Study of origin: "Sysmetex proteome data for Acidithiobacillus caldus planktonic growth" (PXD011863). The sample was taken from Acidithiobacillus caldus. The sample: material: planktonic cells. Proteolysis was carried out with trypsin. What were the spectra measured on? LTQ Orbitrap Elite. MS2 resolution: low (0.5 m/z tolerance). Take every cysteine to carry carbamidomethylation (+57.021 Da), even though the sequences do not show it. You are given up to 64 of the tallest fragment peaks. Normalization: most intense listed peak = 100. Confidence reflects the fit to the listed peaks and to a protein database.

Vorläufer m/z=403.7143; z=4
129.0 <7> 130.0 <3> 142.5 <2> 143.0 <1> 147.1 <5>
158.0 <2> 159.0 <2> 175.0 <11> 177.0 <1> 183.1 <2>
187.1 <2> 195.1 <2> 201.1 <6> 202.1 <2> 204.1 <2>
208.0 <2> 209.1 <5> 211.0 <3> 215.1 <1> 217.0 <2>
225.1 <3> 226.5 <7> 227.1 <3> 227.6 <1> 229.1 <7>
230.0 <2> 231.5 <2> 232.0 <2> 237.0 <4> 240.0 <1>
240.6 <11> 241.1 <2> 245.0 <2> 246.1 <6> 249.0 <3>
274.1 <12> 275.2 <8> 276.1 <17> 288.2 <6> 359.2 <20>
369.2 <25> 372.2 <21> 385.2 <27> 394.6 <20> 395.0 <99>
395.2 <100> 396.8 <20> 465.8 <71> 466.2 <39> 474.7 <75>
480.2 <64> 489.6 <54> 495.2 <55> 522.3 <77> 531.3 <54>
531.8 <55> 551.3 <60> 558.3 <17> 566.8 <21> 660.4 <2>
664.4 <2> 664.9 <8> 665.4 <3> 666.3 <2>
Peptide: HVDQALLREHEHK, 99%
Elemental formula: C69H110N24O21
Calculated mass: 1610.8277 Da
Explained intensity: 33%
Backbone bonds with an ion: 6 of 12
Protein's organism: Acidithiobacillus caldus
What each peak is:
y1	147.1
a2	209.1
b2	237.0
b4(2+)	240.6
b5(2+) or y4(2+)	276.1
y7(2+)	474.7
b4	480.2
b12(3+)	489.6
y8(2+)	531.3
b5	551.3
y9(2+)	566.8
b11(2+)	664.9